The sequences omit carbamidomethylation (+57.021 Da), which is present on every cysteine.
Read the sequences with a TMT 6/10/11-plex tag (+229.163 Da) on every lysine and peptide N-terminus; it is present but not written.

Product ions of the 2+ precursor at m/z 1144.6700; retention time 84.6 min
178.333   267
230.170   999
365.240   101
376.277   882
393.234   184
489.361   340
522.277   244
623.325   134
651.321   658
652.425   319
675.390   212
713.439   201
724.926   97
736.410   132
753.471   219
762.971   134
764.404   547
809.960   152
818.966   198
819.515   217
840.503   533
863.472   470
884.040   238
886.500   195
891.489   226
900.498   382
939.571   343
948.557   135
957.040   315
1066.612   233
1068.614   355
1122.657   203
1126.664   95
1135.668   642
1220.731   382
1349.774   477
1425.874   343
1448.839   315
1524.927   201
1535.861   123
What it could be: {"YEEIVKEVSTYIK": "99%"}
Modified residues: only the fixed ones; Elemental formula: C98[13C]12H177N18[15N]3O30; Calculated mass: 2287.3284 Da; Precursor error: -1.3 ppm; Share of listed intensity explained: 90%; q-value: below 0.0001
Fragment annotation: 230.170 is cleaved tag, 365.240 is a1, 376.277 is y1, 393.234 is b1, 489.361 is y2, 522.277 is b2, 623.325 is a3, 651.321 is b3, 652.425 is y3, 675.390 is b7²⁺, 713.439 is y8²⁺, 724.926 is b8²⁺, 736.410 is a4, 753.471 is y4, 762.971 is y9²⁺, 764.404 is b4, 809.960 is b10-H2O²⁺, 818.966 is b10²⁺, 819.515 is y10²⁺, 840.503 is y5, 863.472 is b5, 884.040 is y11²⁺, 891.489 is b11-H2O²⁺, 900.498 is b11²⁺, 939.571 is y6, 948.557 is y12²⁺, 957.040 is b12²⁺, 1068.614 is y7, 1135.668 is prec-H2O²⁺, 1220.731 is b6, 1349.774 is b7, 1425.874 is y8, 1448.839 is b8, 1535.861 is b9

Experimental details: The origin of the sample is Homo sapiens. Recorded for this sample: material: cultured cells. The peptides result from digestion with trypsin. Peptides were fragmented with HCD and the spectra were recorded on Orbitrap Fusion Lumos.